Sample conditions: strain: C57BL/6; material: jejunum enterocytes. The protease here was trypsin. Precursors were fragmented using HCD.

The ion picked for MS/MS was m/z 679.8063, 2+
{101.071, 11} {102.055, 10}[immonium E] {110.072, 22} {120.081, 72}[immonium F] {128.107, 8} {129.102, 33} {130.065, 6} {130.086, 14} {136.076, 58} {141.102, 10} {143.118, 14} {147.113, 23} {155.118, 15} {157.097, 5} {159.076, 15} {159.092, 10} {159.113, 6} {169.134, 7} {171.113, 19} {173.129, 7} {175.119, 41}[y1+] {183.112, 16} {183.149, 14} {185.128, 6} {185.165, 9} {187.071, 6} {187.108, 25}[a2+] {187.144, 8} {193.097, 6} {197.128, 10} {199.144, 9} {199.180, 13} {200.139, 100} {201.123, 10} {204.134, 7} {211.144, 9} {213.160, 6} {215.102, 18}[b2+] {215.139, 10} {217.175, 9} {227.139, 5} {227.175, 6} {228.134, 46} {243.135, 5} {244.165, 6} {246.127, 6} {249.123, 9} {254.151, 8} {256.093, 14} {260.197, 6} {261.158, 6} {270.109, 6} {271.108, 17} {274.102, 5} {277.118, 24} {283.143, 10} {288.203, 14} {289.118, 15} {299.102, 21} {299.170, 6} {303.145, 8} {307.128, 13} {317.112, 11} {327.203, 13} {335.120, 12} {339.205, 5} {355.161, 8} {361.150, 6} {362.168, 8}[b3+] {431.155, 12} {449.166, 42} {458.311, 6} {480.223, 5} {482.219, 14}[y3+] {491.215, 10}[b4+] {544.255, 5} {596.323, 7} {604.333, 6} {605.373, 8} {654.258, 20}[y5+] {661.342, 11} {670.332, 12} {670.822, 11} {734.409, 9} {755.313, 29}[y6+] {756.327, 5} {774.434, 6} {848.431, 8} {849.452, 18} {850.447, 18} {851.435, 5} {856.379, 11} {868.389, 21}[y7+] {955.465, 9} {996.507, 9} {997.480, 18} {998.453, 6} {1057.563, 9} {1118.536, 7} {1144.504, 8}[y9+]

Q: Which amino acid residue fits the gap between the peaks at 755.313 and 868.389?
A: Difference 113.076, in line with leucine or isoleucine (L/I) (residue mass 113.084).

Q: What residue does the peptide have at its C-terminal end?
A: Arginine, i.e. R.

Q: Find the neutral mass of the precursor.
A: The neutral mass is 1357.598 Da, from (m/z − 1.00728) × 2.

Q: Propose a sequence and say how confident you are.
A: DVFELTGDFC[Carbamidomethyl]R
ID confidence: almost certain, 99%

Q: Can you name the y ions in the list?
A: y1, y3, y5, y6, y7 and y9.

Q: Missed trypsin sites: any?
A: Count: 0.

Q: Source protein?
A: CXXC-type zinc finger protein 1 (Cxxc1, Q9CWW7), residues 575 to 585.

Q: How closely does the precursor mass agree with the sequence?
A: Theoretical m/z = 679.8059, thus error = +0.6 ppm.